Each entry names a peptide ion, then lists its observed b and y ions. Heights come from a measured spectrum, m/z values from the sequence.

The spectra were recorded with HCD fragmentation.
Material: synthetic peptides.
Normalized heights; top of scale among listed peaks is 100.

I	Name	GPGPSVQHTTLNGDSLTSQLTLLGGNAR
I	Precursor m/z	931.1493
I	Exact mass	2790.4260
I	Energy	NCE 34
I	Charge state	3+
#,m/z,intensità,assegnazione
1,155.081,8,b2+
2,175.119,14,y1+
3,212.103,4,b3+
4,246.156,4,y2+
5,309.156,2,b4+
6,360.199,3,y3+
7,396.188,3,b5+
8,417.220,14,y4+
9,474.242,81,y5+
10,495.256,4,b6+
11,538.280,3,b11++
12,587.326,55,y6+
13,595.302,3,b12++
14,623.315,3,b7+
15,681.326,7,b14++
16,700.410,41,y7+
17,724.842,8,b15++
18,760.374,5,b8+
19,801.458,100,y8+
20,831.908,3,b17++
21,861.421,5,b9+
22,875.424,3,b18++
23,914.542,50,y9+
24,962.469,7,b10+
25,1042.600,23,y10+
26,1075.553,11,b11+
27,1129.632,48,y11+
28,1189.596,6,b12+
29,1230.680,42,y12+
30,1343.764,4,y13+
31,1361.644,7,b14+
32,1430.796,3,y14+
33,1448.676,4,b15+
34,1561.760,8,b16+

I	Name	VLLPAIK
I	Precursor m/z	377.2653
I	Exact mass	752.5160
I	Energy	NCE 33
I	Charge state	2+
#,m/z,intensità,assegnazione
1,147.113,21,y1+
2,213.160,39,b2+
3,214.647,5,y4++
4,260.197,38,y2+
5,326.244,1,b3+
6,331.234,15,y3+
7,423.297,1,b4+
8,428.287,100,y4+
9,541.371,39,y5+
10,654.455,11,y6+

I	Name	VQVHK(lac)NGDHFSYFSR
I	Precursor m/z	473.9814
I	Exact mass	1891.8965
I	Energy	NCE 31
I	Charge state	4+
#,m/z,intensità,assegnazione
1,175.119,60,y1+
2,228.134,30,b2+
3,232.634,3,b4++
4,262.151,19,y2+
5,286.645,5,y4++
6,327.203,6,b3+
7,363.181,5,b9+++
8,389.714,1,b6++
9,403.695,2,y6++
10,409.219,27,y3+
11,441.214,4,b11+++
12,464.262,17,b4+
13,472.225,41,y7++
14,475.738,2,b8++
15,477.221,5,y11+++
16,522.908,53,y12+++
17,529.738,3,y8++
18,544.268,12,b9++
19,544.592,2,b13+++
20,555.930,39,y13+++
21,558.249,7,y9++
22,572.283,41,y4+
23,615.270,18,y10++
24,659.315,100,y5+
25,661.318,16,b11++
26,715.328,45,y11++
27,778.421,3,b6+
28,783.858,21,y12++
29,806.383,54,y6+
30,816.384,1,b13++
31,833.392,16,y13++
32,835.442,1,b7+
33,943.442,13,y7+
34,950.469,13,b8+
35,1058.469,1,y8+
36,1115.490,2,y9+
37,1229.533,4,y10+

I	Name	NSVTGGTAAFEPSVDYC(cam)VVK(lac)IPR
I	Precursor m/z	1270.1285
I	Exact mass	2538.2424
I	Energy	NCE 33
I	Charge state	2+
#,m/z,intensità,assegnazione
1,175.119,27,y1+
2,202.082,25,b2+
3,272.172,100,y2+
4,301.151,35,b3+
5,385.256,35,y3+
6,402.198,19,b4+
7,459.220,16,b5+
8,516.241,4,b6+
9,585.372,50,y4+
10,617.289,6,b7+
11,684.440,29,y5+
12,688.326,8,b8+
13,759.363,9,b9+
14,783.509,15,y6+
15,1035.474,5,b11+

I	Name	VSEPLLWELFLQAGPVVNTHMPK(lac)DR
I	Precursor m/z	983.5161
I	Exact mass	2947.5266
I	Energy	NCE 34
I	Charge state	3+
#,m/z,intensità,assegnazione
1,175.119,58,y1+
2,187.108,12,b2+
3,587.315,100,y4+
4,683.351,12,y11++
5,711.862,14,y12++
6,718.355,26,y5+
7,855.414,24,y6+
8,956.462,17,y7+
9,1070.505,40,y8+
10,1169.573,29,y9+
11,1365.694,33,y11+
12,1422.716,61,y12+
13,1493.753,40,y13+

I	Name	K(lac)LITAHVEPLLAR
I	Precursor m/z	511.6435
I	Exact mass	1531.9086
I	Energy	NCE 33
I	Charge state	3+
#,m/z,intensità,assegnazione
1,175.119,16,y1+
2,246.156,5,y2+
3,285.192,10,y5++
4,314.207,23,b2+
5,359.240,9,y3+
6,368.721,23,b6++
7,418.255,3,b7++
8,427.292,10,b3+
9,467.777,53,y8++
10,472.324,7,y4+
11,482.777,3,b8++
12,503.296,24,y9++
13,528.339,2,b4+
14,531.303,2,b9++
15,553.819,33,y10++
16,569.377,100,y5+
17,599.376,10,b5+
18,610.362,56,y11++
19,666.904,27,y12++
20,698.420,78,y6+
21,736.435,12,b6+
22,797.488,80,y7+
23,835.504,2,b7+
24,934.547,21,y8+
25,964.546,2,b8+
26,1005.584,10,y9+
27,1106.632,10,y10+

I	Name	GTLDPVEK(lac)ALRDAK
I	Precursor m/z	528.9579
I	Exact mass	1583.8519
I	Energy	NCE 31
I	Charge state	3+
#,m/z,intensità,assegnazione
1,147.113,25,y1+
2,159.076,24,b2+
3,218.150,25,y2+
4,272.160,20,b3+
5,333.177,3,y3+
6,437.261,2,y7++
7,489.278,1,y4+
8,501.783,3,y8++
9,551.317,7,y9++
10,599.843,100,y10++
11,602.362,8,y5+
12,657.357,27,y11++
13,673.399,10,y6+
14,712.351,1,b7+
15,713.899,28,y12++
16,873.515,6,y7+
17,912.467,3,b8+
18,1002.558,7,y8+
19,1101.626,2,y9+
20,1198.679,2,y10+

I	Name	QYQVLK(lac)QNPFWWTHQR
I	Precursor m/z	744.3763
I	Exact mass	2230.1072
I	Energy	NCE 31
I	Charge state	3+
#,m/z,intensità,assegnazione
1,175.119,100,y1+
2,220.622,3,y3++
3,292.129,32,b2+
4,303.178,22,y2+
5,420.188,25,b3+
6,440.236,28,y3+
7,519.256,6,b4+
8,541.284,60,y4+
9,579.286,5,y8++
10,586.309,13,b9++
11,636.307,8,y9++
12,700.336,8,y10++
13,727.363,77,y5+
14,832.456,9,b6+
15,856.936,3,y12++
16,896.446,2,b13++
17,913.443,37,y6+
18,960.515,6,b7+
19,970.500,2,y14++
20,1029.005,2,b15++
21,1060.511,8,y7+
22,1157.564,20,y8+
23,1171.611,1,b9+
24,1271.607,16,y9+
25,1399.665,3,y10+

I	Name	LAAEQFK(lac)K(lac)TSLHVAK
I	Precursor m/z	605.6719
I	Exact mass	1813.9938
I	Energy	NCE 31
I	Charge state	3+
#,m/z,intensità,assegnazione
1,147.113,19,y1+
2,185.128,100,b2+
3,218.150,36,y2+
4,227.642,1,y4++
5,256.166,18,b3+
6,284.184,1,y5++
7,317.218,20,y3+
8,327.700,3,y6++
9,378.224,4,y7++
10,385.208,10,b4+
11,430.729,1,b7++
12,454.277,21,y4+
13,478.282,10,y8++
14,513.267,6,b5+
15,567.361,8,y5+
16,578.340,11,y9++
17,651.874,12,y10++
18,654.393,25,y6+
19,660.335,4,b6+
20,681.369,1,b11++
21,715.904,10,y11++
22,755.441,46,y7+
23,780.425,13,y12++
24,799.433,4,b13++
25,815.944,28,y13++
26,851.462,15,y14++
27,955.557,32,y8+
28,1155.673,18,y9+
29,1161.615,1,b9+
30,1248.647,1,b10+
31,1302.742,15,y10+
32,1430.800,3,y11+

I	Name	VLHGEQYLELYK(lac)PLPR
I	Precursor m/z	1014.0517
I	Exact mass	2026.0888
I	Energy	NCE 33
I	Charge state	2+
#,m/z,intensità,assegnazione
1,175.119,20,y1+
2,213.160,28,b2+
3,272.172,15,y2+
4,350.219,68,b3+
5,407.240,13,b4+
6,482.309,55,y4+
7,536.283,21,b5+
8,664.341,21,b6+
9,682.425,25,y5+
10,827.405,20,b7+
11,845.488,31,y6+
12,907.975,79,y14++
13,940.489,12,b8+
14,958.572,45,y7+
15,964.517,7,y15++
16,1069.531,19,b9+
17,1087.615,49,y8+
18,1182.615,7,b10+
19,1200.699,53,y9+
20,1345.679,7,b11+
21,1363.762,52,y10+
22,1491.821,36,y11+
23,1545.795,4,b12+
24,1620.863,26,y12+
25,1677.885,100,y13+
26,1814.944,4,y14+

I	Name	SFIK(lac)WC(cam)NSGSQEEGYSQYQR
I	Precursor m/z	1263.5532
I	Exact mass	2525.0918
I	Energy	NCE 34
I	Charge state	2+
#,m/z,intensità,assegnazione
1,175.119,68,y1+
2,235.108,95,b2+
3,303.178,29,y2+
4,548.308,43,b4+
5,681.331,76,y5+
6,844.395,31,y6+
7,901.416,100,y7+
8,1030.459,42,y8+
9,1159.501,43,y9+
10,1374.592,41,y11+
11,1431.614,72,y12+
12,1518.646,54,y13+
13,1632.688,51,y14+

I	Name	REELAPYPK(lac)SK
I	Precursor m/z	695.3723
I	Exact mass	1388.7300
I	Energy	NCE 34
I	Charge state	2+
#,m/z,intensità,assegnazione
1,147.113,14,y1+
2,234.145,37,y2+
3,286.151,3,b2+
4,300.161,2,b5++
5,348.687,6,b6++
6,415.194,7,b3+
7,430.219,1,b7++
8,434.261,7,y3+
9,528.278,8,b4+
10,531.314,69,y4+
11,578.803,1,b9++
12,599.315,39,b5+
13,622.320,1,b10++
14,694.377,3,y5+
15,696.367,4,b6+
16,791.430,12,y6+
17,859.431,100,b7+
18,862.467,4,y7+
19,956.484,4,b8+
20,975.551,2,y8+
21,1104.594,1,y9+
22,1156.600,22,b9+
23,1233.636,2,y10+
24,1243.632,9,b10+

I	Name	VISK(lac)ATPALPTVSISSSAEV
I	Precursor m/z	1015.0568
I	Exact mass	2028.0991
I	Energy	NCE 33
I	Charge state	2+
#,m/z,intensità,assegnazione
1,118.086,3,y1+
2,213.160,21,b2+
3,247.129,9,y2+
4,300.192,8,b3+
5,318.166,4,y3+
6,405.198,3,y4+
7,500.308,11,b4+
8,525.813,6,b10++
9,571.345,31,b5+
10,576.337,4,b11++
11,579.262,7,y6+
12,672.393,51,b6+
13,769.445,6,b7+
14,779.378,5,y8+
15,840.483,28,b8+
16,953.567,100,b9+
17,1076.547,36,y11+
18,1151.667,7,b11+
19,1189.631,3,y12+
20,1250.735,6,b12+
21,1357.721,18,y14+
22,1458.769,5,y15+

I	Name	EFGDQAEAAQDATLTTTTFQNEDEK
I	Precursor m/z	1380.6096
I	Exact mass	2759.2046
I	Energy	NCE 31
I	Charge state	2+
#,m/z,intensità,assegnazione
1,147.113,15,y1+
2,277.118,8,b2+
3,334.140,13,b3+
4,391.182,9,y3+
5,449.167,14,b4+
6,520.225,13,y4+
7,577.225,47,b5+
8,634.268,90,y5+
9,762.326,56,y6+
10,777.305,4,b7+
11,909.395,16,y7+
12,919.379,5,b9+
13,1010.443,41,y8+
14,1047.438,9,b10+
15,1162.465,5,b11+
16,1212.538,38,y10+
17,1313.586,100,y11+
18,1426.670,61,y12+
19,1713.781,16,y15+
20,1912.877,12,y17+
21,1998.893,6,b19+